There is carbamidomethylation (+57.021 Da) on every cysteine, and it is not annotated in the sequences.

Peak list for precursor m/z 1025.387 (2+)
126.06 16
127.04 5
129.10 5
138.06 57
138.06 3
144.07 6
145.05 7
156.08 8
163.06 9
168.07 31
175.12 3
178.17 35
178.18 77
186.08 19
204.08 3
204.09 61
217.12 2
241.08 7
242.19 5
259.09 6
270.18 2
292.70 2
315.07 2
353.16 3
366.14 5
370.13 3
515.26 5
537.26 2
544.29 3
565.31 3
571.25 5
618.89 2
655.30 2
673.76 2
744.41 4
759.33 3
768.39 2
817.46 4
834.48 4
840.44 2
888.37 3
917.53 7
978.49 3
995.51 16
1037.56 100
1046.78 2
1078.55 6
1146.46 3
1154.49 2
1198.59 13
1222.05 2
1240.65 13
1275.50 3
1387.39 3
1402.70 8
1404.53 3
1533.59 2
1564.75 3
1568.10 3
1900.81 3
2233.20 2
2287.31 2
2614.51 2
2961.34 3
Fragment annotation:
y5: 515.26
y7: 759.33
y8: 888.37
y10: 1146.46
y11: 1275.50
y12: 1404.53
y13: 1533.59
b2: 259.09
b2-H2O: 241.08
b3-H2O: 370.13
First choice: EEEEEEEEEEEDGGPRE - 90%
Modifications: none; Theoretical neutral mass: 2048.7454 Da; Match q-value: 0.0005; Organism: Mus musculus; Measured neutral mass: 2048.759 Da; Residues the ladder does not order: E11-D12, G13-E17

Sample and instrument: Conditions of this sample: organism: Mus musculus; material: brain; treatment: fucosidase. Proteolysis: trypsin. Instrument: Orbitrap Fusion Lumos (fragmentation by HCD).